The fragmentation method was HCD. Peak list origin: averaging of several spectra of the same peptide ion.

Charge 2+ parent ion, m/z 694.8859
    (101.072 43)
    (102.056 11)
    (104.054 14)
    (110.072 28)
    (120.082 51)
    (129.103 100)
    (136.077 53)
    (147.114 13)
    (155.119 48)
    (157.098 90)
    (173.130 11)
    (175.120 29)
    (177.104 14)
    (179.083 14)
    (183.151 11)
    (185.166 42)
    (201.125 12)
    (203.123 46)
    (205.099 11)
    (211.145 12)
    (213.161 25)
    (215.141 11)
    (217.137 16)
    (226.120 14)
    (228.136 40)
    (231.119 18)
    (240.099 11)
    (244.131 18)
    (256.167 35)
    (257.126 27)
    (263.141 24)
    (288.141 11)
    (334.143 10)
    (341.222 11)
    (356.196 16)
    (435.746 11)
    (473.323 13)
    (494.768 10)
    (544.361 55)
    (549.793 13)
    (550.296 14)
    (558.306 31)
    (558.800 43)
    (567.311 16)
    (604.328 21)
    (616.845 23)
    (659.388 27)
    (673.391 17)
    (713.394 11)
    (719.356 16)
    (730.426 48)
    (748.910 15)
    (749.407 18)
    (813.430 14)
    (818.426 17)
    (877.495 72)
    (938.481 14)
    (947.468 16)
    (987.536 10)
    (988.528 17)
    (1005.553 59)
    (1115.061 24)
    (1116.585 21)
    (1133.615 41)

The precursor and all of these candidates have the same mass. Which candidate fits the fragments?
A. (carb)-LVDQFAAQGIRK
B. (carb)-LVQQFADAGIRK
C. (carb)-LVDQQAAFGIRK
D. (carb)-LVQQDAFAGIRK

Chosen: B ((carb)-LVQQFADAGIRK). Ion types: b and y; matched: 7 for A, 12 for B, 7 for C and 10 for D.

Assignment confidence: 99%
Labelled peaks:
101.07: immonium Q
120.08: immonium F
129.10: a1
147.11: y1
157.10: b1
228.14: internal VQ
256.17: b2
257.13: internal QQ
334.14: internal FAD
356.20: internal VQQ
473.32: y4
494.77: y9-NH3^2+
544.36: y5
558.31: y10-H2O^2+
558.80: y10-NH3^2+
567.31: y10^2+
616.85: y11^2+
659.39: y6
713.39: y7-NH3
730.43: y7
877.50: y8
987.54: y9-H2O
988.53: y9-NH3
1005.55: y9
1116.59: y10-NH3
1133.62: y10